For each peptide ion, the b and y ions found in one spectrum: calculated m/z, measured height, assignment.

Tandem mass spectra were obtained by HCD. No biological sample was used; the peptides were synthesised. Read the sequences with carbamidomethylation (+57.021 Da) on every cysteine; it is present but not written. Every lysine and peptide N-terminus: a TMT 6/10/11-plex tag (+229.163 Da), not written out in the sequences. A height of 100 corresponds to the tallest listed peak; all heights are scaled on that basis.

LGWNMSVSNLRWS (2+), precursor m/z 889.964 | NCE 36
744.403=100% "b11++";
343.254=98% "b1+";
400.276=57% "b2+";
700.398=49% "b4+";
831.438=38% "b5+";
1436.674=35% "y12+";
918.471=33% "b6+";
586.355=32% "b3+";
948.490=27% "y8+";
1193.573=26% "y10+";
1017.539=20% "b7+";
861.458=19% "y7+";
1218.614=18% "b9+";
762.389=17% "y6+";
837.443=17% "b12++";
1079.530=17% "y9+";
1104.571=16% "b8+";
292.129=13% "y2+";
448.230=11% "y3+";
1379.652=11% "y11+";
561.314=10% "y4+";
675.357=6% "y5+"

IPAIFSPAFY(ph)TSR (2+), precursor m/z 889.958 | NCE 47
343.254=100% "b1+";
175.119=54% "y1+";
511.344=28% "b3+";
262.151=25% "y2+";
624.428=19% "b4+";
921.387=16% "y7+";
363.199=15% "y3+";
440.307=11% "b2+";
824.334=7% "y6+";
606.228=6% "y4+";
753.297=6% "y5+";
771.497=6% "b5+";
858.529=5% "b6+";
1008.419=5% "y8+";
1155.487=4% "y9+";
1436.661=2% "y12+";
1026.619=1% "b8+"

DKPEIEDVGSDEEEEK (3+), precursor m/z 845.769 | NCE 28
643.356=100% "b7++";
692.890=41% "b8++";
822.430=36% "b11++";
1151.526=26% "y8+";
585.842=20% "b6++";
721.401=19% "b9++";
892.446=18% "y5+";
464.779=16% "b4++";
886.951=16% "b12++";
376.276=15% "y1+";
1250.595=15% "y9+";
505.318=14% "y2+";
634.361=14% "y3+";
951.473=14% "b13++";
763.404=13% "y4+";
345.197=12% "b1+";
1096.055=11% "y15++";
521.321=8% "b5++";
764.917=8% "b10++";
1007.473=8% "y6+";
1015.994=8% "b14++";
1094.505=8% "y7+";
351.731=7% "b2++";
1080.515=7% "b15++";
1365.622=5% "y10+";
702.455=4% "b2+";
1285.704=3% "b7+";
1494.665=3% "y11+";
576.267=2% "y8++";
625.801=2% "y9++";
1170.677=2% "b6+";
1384.772=2% "b8+"

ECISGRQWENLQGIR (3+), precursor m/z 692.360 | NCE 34
175.119=100% "y1+";
745.356=80% "b10++";
519.243=59% "b2+";
700.410=59% "y6+";
1015.532=52% "y8+";
894.438=45% "b13++";
829.453=43% "y7+";
688.335=40% "b9++";
359.213=35% "b1+";
632.328=35% "b3+";
719.360=30% "b4+";
1143.591=28% "y9+";
466.745=27% "b6++";
345.224=26% "y3+";
858.934=25% "y14++";
801.898=21% "b11++";
865.928=18% "b12++";
473.283=17% "y4+";
586.367=17% "y5+";
776.381=16% "b5+";
530.774=11% "b7++";
623.814=11% "b8++";
778.918=11% "y13++";
932.482=9% "b6+";
722.376=8% "y12++";
288.203=5% "y2+";
678.860=4% "y11++"

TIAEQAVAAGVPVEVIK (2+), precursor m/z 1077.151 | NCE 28
913.592=100% "y6+";
1240.710=71% "b11+";
942.546=54% "b7+";
1069.682=51% "y8+";
1084.620=48% "b9+";
1013.583=42% "b8+";
1211.756=42% "y10+";
843.477=35% "b6+";
1140.719=33% "y9+";
376.276=30% "y1+";
1141.641=27% "b10+";
772.440=23% "b5+";
644.382=22% "b4+";
1310.824=17% "y11+";
489.360=15% "y2+";
444.302=14% "b2+";
588.428=14% "y3+";
515.339=11% "b3+";
331.218=10% "b1+";
1012.660=10% "y7+";
1381.862=10% "y12+";
1509.920=9% "y13+";
717.471=8% "y4+";
1565.874=3% "b14+";
1638.963=3% "y14+";
1664.942=2% "b15+"

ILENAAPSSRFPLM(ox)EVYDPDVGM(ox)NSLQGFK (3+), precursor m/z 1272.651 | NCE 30
1140.083=100% "b18++";
1537.788=27% "y12+";
1246.122=16% "b20++";
343.254=11% "b1+";
841.498=11% "b6+";
376.276=8% "y1+";
580.366=8% "y3+";
708.424=8% "y4+";
1082.569=8% "b17++";
1325.708=8% "y10+";
585.381=5% "b3+";
769.398=5% "y12++";
770.461=5% "b5+";
951.503=5% "b15++";
1001.037=5% "b16++";
1226.640=5% "y9+";
1295.657=5% "b21++";
456.338=3% "b2+";
699.424=3% "b4+";
908.540=3% "y6+";
1488.228=3% "y24++"

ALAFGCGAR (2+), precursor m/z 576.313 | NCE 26
851.419=100% "y8+";
301.207=85% "b1+";
175.119=81% "y1+";
738.335=76% "y7+";
485.328=69% "b3+";
414.291=61% "b2+";
977.508=59% "b8+";
632.397=45% "b4+";
667.298=45% "y6+";
849.449=44% "b6+";
906.471=43% "b7+";
689.418=31% "b5+";
520.230=26% "y5+";
303.178=7% "y3+"

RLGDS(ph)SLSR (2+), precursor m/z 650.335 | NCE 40
175.119=100% "y1+";
671.404=86% "b4+";
386.271=37% "b1+";
462.267=33% "y4+";
262.151=21% "y2+";
336.206=20% "b4++";
375.235=7% "y3+";
499.355=4% "b2+"

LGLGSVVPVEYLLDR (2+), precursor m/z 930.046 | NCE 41
175.119=100% "y1+";
657.413=60% "b5+";
756.482=60% "b6+";
855.550=60% "b7+";
400.276=51% "b2+";
343.254=46% "b1+";
679.377=34% "y5+";
1004.541=27% "y8+";
513.360=21% "b3+";
570.381=21% "b4+";
1346.731=15% "y12+";
1516.837=15% "y14+";
1103.609=10% "y9+";
290.146=8% "y2+";
1180.714=8% "b10+";
403.230=7% "y3+";
516.314=7% "y4+";
808.420=5% "y6+";
1202.678=5% "y10+";
1289.710=5% "y11+";
1051.671=4% "b9+";
1459.816=3% "y13+";
1684.972=3% "b14+";
907.488=2% "y7+";
1343.777=2% "b11+"